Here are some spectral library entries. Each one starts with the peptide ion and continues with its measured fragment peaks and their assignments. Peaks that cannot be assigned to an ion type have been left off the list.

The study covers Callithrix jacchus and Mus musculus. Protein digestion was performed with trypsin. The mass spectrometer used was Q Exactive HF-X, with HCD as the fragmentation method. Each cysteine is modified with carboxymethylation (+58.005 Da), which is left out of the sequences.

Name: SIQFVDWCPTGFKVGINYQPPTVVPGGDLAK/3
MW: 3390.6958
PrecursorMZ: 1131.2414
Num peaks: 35
248.138 4 int. QF-CO
276.134 7 int. QF
327.130 4 int. PGGD
329.181 29 b(3)+
331.233 5 y(3)+
375.203 6 int. QFV
395.229 6 int. PPTV
458.237 4 b(4)-H2O+
476.249 17 b(4)+
490.229 5 int. QFVD
511.249 4 int. PGGDLA
527.302 5 y(11)++
531.295 4 int. PTGFK
557.309 5 b(5)-H2O+
575.319 5 b(5)+
575.826 49 y(12)++
639.349 4 y(7)-H2O+
657.356 75 y(7)+
690.349 4 b(6)+
756.426 17 y(8)+
855.498 5 y(9)+
876.424 5 b(7)+
956.546 5 y(10)+
1037.430 5 b(8)+
1053.594 20 y(11)+
1121.553 4 b(19)++
1150.646 100 y(12)+
1178.146 8 y(23)++
1258.656 5 y(24)++
1261.677 8 y(13)-NH3+
1351.697 5 y(25)++
1441.742 4 y(14)+
1555.803 5 y(15)+
1725.919 5 y(17)+
2242.108 5 b(19)+
Confidence: 99%

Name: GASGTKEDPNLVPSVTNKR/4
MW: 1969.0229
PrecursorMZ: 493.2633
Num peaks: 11
175.119 23 y(1)+
216.099 6 b(3)+
325.186 8 int. PNL
401.229 20 y(7)++
417.249 8 y(3)+
518.300 18 y(4)+
617.369 7 y(5)+
704.408 25 y(6)+
746.326 14 b(8)+
801.455 100 y(7)+
957.420 6 b(10)+
Confidence: 99%

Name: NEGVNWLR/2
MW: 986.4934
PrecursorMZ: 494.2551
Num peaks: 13
72.081 47 immonium V
84.045 8 immonium E-H2O
86.097 100 immonium L/I
87.056 9 a(1)+
102.055 9 immonium E
159.092 42 immonium W
175.119 17 y(1)+
216.098 10 a(2)+
226.082 5 b(2)-H2O+
244.093 8 b(2)+
288.203 4 y(2)+
588.324 8 y(4)+
744.415 11 y(6)+
Confidence: 90%